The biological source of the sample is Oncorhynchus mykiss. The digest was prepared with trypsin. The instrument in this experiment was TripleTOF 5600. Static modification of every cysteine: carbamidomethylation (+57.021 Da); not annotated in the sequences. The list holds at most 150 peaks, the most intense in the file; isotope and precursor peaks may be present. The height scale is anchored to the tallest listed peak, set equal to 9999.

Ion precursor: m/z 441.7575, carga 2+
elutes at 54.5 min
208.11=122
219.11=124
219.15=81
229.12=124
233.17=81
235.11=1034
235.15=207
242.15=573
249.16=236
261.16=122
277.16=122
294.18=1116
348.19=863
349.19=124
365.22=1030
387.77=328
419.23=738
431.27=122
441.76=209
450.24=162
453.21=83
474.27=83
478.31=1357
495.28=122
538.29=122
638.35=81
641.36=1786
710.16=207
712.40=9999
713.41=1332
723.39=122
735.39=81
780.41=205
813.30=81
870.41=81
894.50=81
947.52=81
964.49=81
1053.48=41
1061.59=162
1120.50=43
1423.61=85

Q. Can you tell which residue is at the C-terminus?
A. K, lysine.

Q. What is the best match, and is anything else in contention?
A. GIAYIAFK (confident, 99%)

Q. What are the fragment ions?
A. 219.11 (internal AF), 242.15 (b3), 294.18 (y2), 348.19 (y3-NH3), 365.22 (y3), 419.23 (internal AYIA), 441.76 (prec^2+), 478.31 (y4), 641.36 (y5), 712.40 (y6), 713.41 (y6 13C)

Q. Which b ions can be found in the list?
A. b3.